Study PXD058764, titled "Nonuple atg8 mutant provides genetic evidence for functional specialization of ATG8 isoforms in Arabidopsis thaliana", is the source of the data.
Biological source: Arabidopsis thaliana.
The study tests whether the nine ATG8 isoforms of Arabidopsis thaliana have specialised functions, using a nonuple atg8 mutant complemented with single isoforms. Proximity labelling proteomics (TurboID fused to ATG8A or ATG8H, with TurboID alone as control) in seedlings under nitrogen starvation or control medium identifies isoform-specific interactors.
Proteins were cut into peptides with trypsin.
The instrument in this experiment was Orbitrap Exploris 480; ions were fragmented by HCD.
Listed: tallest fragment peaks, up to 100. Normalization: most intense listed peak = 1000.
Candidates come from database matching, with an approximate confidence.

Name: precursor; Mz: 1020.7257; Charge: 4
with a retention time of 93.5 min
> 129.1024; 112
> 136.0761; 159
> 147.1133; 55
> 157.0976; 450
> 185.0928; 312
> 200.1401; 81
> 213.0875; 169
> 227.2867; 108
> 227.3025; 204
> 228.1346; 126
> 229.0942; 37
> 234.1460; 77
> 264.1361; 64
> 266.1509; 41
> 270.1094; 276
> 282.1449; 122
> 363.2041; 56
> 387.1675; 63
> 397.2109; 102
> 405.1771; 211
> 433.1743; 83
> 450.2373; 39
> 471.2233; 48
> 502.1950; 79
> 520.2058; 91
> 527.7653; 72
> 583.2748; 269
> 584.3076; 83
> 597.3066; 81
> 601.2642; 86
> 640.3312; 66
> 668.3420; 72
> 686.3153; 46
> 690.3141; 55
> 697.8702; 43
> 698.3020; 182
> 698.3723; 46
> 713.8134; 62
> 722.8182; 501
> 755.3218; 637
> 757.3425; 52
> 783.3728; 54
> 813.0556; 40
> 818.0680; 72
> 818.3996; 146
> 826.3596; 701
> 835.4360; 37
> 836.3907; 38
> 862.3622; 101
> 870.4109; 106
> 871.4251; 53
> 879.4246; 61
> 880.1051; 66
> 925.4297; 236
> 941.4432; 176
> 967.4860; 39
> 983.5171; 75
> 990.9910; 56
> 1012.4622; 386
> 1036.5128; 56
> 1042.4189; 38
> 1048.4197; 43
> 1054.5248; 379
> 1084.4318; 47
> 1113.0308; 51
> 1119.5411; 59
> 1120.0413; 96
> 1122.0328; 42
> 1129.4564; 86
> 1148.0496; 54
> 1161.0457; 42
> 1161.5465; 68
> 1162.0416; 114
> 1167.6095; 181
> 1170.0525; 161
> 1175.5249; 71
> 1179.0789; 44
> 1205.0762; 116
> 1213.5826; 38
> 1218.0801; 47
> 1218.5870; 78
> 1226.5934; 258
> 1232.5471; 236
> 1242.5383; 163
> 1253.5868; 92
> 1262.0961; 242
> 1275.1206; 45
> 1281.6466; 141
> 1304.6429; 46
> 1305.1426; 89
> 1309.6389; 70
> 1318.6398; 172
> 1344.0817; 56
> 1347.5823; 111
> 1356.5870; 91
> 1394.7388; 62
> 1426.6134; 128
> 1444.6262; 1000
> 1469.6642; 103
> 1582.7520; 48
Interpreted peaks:
1444.6262  y14
826.3596  y8
755.3218  y7
722.8182  y14^2+
157.0976  a2
1012.4622  y10
1054.5248  b11
185.0928  b2
270.1094  PDG internal
583.2748  y5
1262.0961  b25^2+
925.4297  y9
1232.5471  y12
698.3020  y6
1167.6095  b12
941.4432  b10
1318.6398  b26^2+
213.0875  PD internal
136.0761  Y immonium
1281.6466  b13
1426.6134  y14-H2O
228.1346  IN internal
282.1449  b3
1205.0762  b24^2+
129.1024  y1-H2O
1347.5823  y13
870.4109  b9
397.2109  y3
1120.0413  b22^2+ 13C
1253.5868  b25-NH3^2+
520.2058  PDGYS internal
433.1743  PDGY internal
200.1401  IN-CO internal
597.3066  b6
234.1460  y2
668.3420  b7
1175.5249  y11
1309.6389  b26-H2O^2+
264.1361  b3-H2O
713.8134  y14-H2O^2+
1394.7388  b14
1119.5411  b22^2+
990.9910  b20^2+
363.2041  PPPA internal
1036.5128  b11-H2O
147.1133  y1
1148.0496  b23^2+
266.1509  PPA internal
450.2373  b5
229.0942  NN internal
Candidate sequences:
- SPPPAFASDALINISSSSHTQEGNNLPDGYSVAGN(deam)GEYSK	0.50
- SPPPAFASDALINLSSSSHTQEGNNLPDGYSVAGN(deam)GEYSK	0.50
I/L variants: identical fragment masses.